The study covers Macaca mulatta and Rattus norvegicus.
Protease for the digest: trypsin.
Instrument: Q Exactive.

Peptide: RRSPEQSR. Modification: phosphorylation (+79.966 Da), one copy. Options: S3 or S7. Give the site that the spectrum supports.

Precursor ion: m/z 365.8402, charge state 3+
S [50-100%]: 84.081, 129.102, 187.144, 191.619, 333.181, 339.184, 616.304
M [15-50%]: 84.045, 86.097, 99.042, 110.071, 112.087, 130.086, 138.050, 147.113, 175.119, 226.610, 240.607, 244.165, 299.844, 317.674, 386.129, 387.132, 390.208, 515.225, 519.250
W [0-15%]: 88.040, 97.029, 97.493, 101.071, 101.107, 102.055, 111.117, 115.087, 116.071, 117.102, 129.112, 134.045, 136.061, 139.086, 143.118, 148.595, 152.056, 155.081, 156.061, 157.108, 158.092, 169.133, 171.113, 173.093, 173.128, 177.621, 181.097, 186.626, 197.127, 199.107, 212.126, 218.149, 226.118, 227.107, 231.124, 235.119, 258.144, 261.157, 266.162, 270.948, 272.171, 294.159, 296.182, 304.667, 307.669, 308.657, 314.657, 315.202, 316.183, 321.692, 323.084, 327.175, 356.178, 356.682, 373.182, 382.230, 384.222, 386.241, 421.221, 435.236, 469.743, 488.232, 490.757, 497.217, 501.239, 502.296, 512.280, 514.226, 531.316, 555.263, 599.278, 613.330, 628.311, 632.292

b3++ at 240.607, y3+ at 390.208 and y5+ at 616.304: consistent with S3, not with S7. The peptide is RRS(+79.97)PEQSR, with the modification on S3.

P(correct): 99%
Assigned peaks:
84.045  immonium E-H2O
101.071  immonium Q
102.055  immonium E
112.087  immonium R-NH3
129.112  a1+
148.595  b2-NH3++
157.108  b2++
158.092  y1-NH3+
175.119  y1+
191.619  b3-H3PO4++
240.607  b3++
296.182  b2-NH3+
304.667  b5-H3PO4++
308.657  y5++
333.181  prec-H3PO4+++
373.182  y3-NH3+
382.230  b3-H3PO4+
390.208  y3+
421.221  y7-H3PO4++
501.239  y4-H2O+
519.250  y4+
599.278  y5-NH3+
616.304  y5+